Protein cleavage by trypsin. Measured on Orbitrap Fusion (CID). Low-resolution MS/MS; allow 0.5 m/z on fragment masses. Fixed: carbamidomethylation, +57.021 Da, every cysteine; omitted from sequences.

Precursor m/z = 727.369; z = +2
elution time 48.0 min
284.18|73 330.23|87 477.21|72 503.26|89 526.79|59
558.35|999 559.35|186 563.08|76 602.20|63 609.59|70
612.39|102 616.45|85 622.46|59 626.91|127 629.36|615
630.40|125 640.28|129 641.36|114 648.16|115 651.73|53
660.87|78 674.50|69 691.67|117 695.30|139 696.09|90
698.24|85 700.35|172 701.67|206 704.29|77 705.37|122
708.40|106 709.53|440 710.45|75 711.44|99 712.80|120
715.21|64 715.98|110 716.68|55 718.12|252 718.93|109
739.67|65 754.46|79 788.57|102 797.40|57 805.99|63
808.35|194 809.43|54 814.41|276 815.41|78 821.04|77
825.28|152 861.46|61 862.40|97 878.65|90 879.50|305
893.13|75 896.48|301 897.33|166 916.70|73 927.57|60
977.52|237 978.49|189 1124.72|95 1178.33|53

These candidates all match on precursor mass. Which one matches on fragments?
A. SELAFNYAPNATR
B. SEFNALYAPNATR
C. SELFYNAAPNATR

C; SELFYNAAPNATR. Compare the matched b and y ions: 9 for A, 5 for B and 14 for C.

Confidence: very strong, 99%
Assigned peaks:
m/z 330.23: b3 or y3-NH3
m/z 477.21: b4
m/z 558.35: y5
m/z 559.35: y5 isotope
m/z 612.39: a5 or y6-NH3
m/z 629.36: y6
m/z 630.40: y6 isotope
m/z 640.28: b5
m/z 700.35: y7
m/z 754.46: b6
m/z 808.35: b7-NH3
m/z 809.43: b7-NH3 isotope
m/z 814.41: y8
m/z 815.41: y8 isotope
m/z 825.28: b7
m/z 896.48: b8
m/z 897.33: b8 isotope
m/z 977.52: y9
m/z 978.49: y9 isotope